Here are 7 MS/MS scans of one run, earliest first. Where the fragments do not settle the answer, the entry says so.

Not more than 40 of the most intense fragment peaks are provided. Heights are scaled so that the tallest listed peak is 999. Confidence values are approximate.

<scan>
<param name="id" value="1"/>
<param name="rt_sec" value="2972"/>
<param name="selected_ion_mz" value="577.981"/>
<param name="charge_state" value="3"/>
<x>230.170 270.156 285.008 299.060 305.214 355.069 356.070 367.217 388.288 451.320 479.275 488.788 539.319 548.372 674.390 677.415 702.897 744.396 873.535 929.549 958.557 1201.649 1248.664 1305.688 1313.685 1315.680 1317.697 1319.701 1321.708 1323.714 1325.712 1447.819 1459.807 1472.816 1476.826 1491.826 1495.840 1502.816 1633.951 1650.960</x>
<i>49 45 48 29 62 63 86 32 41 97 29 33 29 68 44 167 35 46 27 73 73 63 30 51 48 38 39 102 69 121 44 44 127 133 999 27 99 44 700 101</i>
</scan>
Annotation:
451.320	y1+
677.415	y3+
873.535	y5+
674.390	b4-H2O+
479.275	b7-H3PO4++
305.214	whole tag
Peptide: [TMTpro]-SGSRS[Phospho]PVPEK[TMTpro]
Confidence: tentative, 55%
Other candidates: [TMTpro]-S[Phospho]GSRSPVPEK[TMTpro] [speculative, 20%]; [TMTpro]-SGS[Phospho]RSPVPEK[TMTpro] [speculative, 15%]
Localization is not certain.

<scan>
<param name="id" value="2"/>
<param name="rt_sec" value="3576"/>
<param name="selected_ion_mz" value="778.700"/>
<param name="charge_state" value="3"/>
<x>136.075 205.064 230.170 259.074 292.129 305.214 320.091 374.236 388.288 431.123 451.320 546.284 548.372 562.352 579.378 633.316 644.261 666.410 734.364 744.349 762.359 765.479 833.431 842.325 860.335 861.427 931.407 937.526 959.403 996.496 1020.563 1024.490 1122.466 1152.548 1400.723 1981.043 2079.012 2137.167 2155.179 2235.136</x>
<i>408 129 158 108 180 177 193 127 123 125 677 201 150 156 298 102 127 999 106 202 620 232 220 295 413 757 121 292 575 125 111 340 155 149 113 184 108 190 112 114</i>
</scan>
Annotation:
451.320	y1+
579.378	y2+
666.410	y3+
765.479	y4+
937.526	y6+
644.261	b3+
860.335	b5+
959.403	b6+
1122.466	b7+
562.352	y2-NH3+
374.236	y4-H2O++
1020.563	y7-CH4SO+
546.284	b3-H3PO4+
633.316	b4-H3PO4+
762.359	b5-H3PO4+
842.325	b5-H2O+
861.427	b6-H3PO4+
1024.490	b7-H3PO4+
1152.548	b8-H3PO4+
931.407	a6+
205.064	int M[Oxidation]G
292.129	int YQ
320.091	int M[Oxidation]GD
136.075	imm. Y
305.214	whole tag
Peptide: [TMTpro]-S[Phospho]GDSEVYQM[Oxidation]GDVSQK[TMTpro]
Confidence: firm, 99%

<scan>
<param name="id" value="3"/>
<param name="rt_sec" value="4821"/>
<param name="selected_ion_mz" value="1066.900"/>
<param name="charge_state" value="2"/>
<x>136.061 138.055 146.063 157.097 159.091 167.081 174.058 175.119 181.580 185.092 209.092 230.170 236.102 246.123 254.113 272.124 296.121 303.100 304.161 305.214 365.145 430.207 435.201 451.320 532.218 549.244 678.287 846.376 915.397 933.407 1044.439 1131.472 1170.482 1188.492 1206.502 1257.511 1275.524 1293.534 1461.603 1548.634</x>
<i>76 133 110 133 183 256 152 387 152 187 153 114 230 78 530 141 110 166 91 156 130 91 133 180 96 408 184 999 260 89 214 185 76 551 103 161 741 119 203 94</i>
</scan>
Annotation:
175.119	y1+
304.161	y2+
435.201	y3+
549.244	y4+
678.287	y5+
846.376	y7+
174.058	b1+
303.100	b2+
532.218	y4-NH3+
915.397	y8-H3PO4+
1044.439	y9-H3PO4+
1131.472	y10-H3PO4+
1188.492	y11-H3PO4+
1275.524	y12-H3PO4+
1461.603	y13-H3PO4+
1548.634	y14-H3PO4+
146.063	a1+
157.097	int PS-CO
167.081	int PS-H2O
185.092	int PS
254.113	int PSS-H2O
272.124	int PSS
159.091	imm. W
Peptide: [Acetyl]-MEPSSWSGSES[Phospho]PAENMER
Confidence: fair, 80%
Other candidates: [Acetyl]-MEPSSWSGS[Phospho]ESPAENMER [speculative, 20%]
Localization is not certain.

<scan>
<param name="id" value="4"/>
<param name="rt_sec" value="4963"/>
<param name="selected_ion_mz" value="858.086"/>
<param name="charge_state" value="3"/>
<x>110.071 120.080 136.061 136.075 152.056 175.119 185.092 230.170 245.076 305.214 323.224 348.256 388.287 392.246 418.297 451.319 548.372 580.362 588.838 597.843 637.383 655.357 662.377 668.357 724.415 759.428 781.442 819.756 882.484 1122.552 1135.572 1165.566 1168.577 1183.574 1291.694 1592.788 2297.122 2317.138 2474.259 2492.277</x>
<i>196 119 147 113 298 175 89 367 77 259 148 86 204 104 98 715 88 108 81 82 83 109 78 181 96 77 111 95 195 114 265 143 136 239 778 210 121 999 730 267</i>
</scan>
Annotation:
451.319	y1+
580.362	y2+
637.383	y3+
724.415	y4+
882.484	y6+
1183.574	y9+
392.246	b1+
668.357	b3+
781.442	b4+
1165.566	y9-H2O+
588.838	b8-H3PO4++
1291.694	b9-H3PO4+
1592.788	b12-H3PO4+
120.080	imm. F
305.214	whole tag
Peptide: [TMTpro]-SFEILRGS[Phospho]DGEDSASGEK[TMTpro]
Confidence: good, 95%

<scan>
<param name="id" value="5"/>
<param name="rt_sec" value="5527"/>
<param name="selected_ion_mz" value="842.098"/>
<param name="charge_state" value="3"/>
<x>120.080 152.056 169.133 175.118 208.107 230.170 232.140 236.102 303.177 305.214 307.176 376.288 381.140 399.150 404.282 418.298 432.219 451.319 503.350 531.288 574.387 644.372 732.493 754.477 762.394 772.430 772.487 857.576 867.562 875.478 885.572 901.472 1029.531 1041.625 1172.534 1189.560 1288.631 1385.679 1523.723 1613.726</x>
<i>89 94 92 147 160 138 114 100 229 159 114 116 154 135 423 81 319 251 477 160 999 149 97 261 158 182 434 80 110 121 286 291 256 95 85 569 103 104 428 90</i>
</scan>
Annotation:
175.118	y1+
232.140	y2+
303.177	y3+
432.219	y4+
531.288	y5+
644.372	y6+
772.430	y7+
901.472	y8+
1029.531	y9+
1189.560	y10+
1288.631	y11+
1385.679	y12+
404.282	b1+
503.350	b2+
574.387	b3+
772.487	b5+
885.572	b6+
1172.534	y10-NH3+
754.477	b5-H2O+
867.562	b6-H2O+
1041.625	b8-H3PO4+
376.288	a1+
857.576	a6+
305.214	whole tag
Peptide: [TMTpro]-VVAPTISS[Phospho]PVC[Carbamidomethyl]QEQLVEAGR
Confidence: fair, 80%
Other candidates: [TMTpro]-VVAPTIS[Phospho]SPVC[Carbamidomethyl]QEQLVEAGR [speculative, 15%]
Localization is not certain.

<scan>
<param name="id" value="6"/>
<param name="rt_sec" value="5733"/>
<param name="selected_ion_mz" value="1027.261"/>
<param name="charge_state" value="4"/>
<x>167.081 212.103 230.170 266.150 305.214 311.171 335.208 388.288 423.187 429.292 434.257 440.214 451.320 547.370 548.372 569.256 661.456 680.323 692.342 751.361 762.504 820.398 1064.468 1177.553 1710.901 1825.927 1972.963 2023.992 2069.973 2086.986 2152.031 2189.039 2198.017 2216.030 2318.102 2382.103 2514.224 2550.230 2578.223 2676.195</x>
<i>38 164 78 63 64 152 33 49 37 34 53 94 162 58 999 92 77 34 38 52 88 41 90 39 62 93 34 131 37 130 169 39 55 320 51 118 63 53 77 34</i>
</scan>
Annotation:
451.320	y1+
548.372	y2+
661.456	y3+
762.504	y4+
434.257	b1+
692.342	b3+
820.398	b4+
1064.468	b6+
1177.553	b7+
1710.901	b9+
1825.927	b10+
1972.963	b11+
2023.992	b12-CH4SO+
2069.973	b12-H2O+
212.103	int PN
311.171	int VPN
440.214	int PNVE
569.256	int PNVEE
305.214	whole tag
Peptide: [TMTpro]-EEEQEDLTK[TMTpro]DM[Oxidation]DEPS[Phospho]PVPNVEEVTLPK[TMTpro]
Confidence: good, 90%

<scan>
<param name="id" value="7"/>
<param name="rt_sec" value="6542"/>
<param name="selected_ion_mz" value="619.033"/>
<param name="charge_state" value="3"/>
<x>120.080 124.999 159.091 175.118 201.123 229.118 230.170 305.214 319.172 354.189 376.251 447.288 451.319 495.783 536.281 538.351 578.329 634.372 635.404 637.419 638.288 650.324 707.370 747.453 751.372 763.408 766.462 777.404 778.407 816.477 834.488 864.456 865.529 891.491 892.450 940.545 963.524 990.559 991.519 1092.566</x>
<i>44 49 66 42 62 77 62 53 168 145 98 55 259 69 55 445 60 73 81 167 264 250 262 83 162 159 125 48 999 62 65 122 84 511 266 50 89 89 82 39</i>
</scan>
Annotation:
451.319	y1+
538.351	y2+
637.419	y3+
766.462	y4+
865.529	y5+
376.251	b1+
447.288	b2+
578.329	b3+
707.370	b4+
778.407	b5+
891.491	b6+
990.559	b7+
201.123	int VE-CO
229.118	int VE
305.214	whole tag
Peptide: [TMTpro]-AAMEALVVEVSK[TMTpro]
Confidence: firm, 99%

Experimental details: This one is from Mus musculus. Conditions of this sample: material: chondrocytes; extract: phosphopeptide enriched (Fe-NTA); fraction: 08. The proteins were cleaved with trypsin. The mass spectrometer was Orbitrap Fusion Lumos.